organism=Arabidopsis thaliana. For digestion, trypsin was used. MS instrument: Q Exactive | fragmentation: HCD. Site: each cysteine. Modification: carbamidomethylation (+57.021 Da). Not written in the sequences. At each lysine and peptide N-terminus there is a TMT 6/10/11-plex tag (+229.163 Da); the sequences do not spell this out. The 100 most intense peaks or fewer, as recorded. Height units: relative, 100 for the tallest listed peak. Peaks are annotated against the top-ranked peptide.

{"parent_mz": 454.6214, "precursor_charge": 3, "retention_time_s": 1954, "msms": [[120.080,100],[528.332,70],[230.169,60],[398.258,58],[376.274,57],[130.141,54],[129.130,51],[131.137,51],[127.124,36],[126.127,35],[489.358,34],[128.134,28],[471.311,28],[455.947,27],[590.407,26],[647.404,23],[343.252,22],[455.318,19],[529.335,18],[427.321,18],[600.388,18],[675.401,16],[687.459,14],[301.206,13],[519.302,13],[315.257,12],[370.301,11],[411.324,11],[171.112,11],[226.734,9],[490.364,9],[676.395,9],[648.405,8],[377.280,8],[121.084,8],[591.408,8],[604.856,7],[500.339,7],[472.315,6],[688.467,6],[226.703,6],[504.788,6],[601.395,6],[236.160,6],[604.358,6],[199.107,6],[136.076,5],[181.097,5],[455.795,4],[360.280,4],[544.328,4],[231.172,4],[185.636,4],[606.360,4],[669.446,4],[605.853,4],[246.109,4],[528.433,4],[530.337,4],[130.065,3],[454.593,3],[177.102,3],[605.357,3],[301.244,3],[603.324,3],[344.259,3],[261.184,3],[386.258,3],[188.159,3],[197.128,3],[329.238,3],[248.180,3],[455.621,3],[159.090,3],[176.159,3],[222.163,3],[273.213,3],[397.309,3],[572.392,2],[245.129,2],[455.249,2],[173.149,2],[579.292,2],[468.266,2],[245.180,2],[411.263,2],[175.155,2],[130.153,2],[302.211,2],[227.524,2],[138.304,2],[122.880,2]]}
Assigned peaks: 376.274 -> y1, 489.358 -> y2, 245.180 -> y2²⁺, 590.407 -> y3, 687.459 -> y4, 343.252 -> b1, 471.311 -> b2, 528.332 -> b3, 675.401 -> b4, 572.392 -> y3-H2O, 669.446 -> y4-H2O, 315.257 -> a1, 500.339 -> a3, 647.404 -> a4, 171.112 -> int PT-CO, 181.097 -> int PT-H2O, 199.107 -> int PT, 245.129 -> int FP, 120.080 -> imm. F, 230.169 -> whole tag, 126.127 -> reporter, 127.124 -> reporter, 128.134 -> reporter, 129.130 -> reporter, 130.141 -> reporter, 131.137 -> reporter, 121.084 -> imm. F isotope, 231.172 -> whole tag isotope, 344.259 -> b1 isotope, 377.280 -> y1 isotope, 472.315 -> b2 isotope, 490.364 -> y2 isotope, 529.335 -> b3 isotope, 530.337 -> b3 2nd isotope, 591.408 -> y3 isotope, 648.405 -> a4 isotope, 676.395 -> b4 isotope, 688.467 -> y4 isotope
Candidates:
- IQGFPTLK (almost certain)
Modified residues: only the fixed ones; Theoretical neutral mass: 1360.8484 Da; Mass error: -4.4 ppm; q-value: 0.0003